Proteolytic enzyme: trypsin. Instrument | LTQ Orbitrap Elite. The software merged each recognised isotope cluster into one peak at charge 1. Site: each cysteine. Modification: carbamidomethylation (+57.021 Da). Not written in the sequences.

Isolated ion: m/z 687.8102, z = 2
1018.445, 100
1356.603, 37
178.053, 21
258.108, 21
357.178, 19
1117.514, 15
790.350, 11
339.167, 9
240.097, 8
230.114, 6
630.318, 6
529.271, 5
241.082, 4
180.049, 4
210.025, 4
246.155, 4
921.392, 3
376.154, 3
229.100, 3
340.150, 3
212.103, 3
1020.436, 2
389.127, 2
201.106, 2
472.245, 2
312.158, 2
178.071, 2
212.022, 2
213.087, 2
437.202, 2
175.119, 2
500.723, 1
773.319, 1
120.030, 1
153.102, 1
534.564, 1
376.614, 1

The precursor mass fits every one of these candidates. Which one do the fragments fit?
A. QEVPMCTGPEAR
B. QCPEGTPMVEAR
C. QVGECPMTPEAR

A fits best.

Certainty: 99%
Peaks accounted for: 1018.445 (y9) | 258.108 (b2) | 357.178 (b3) | 1117.514 (y10) | 790.350 (y7) | 339.167 (b3-H2O) | 240.097 (b2-H2O) | 230.114 (a2) | 630.318 (y6) | 529.271 (y5) | 241.082 (b2-NH3) | 246.155 (y2) | 921.392 (y8) | 229.100 (int PM) | 340.150 (b3-NH3) | 201.106 (int PM-CO) | 472.245 (y4) | 437.202 (b4-NH3) | 175.119 (y1) | 500.723 (y9-H2O²⁺) | 773.319 (y7-NH3)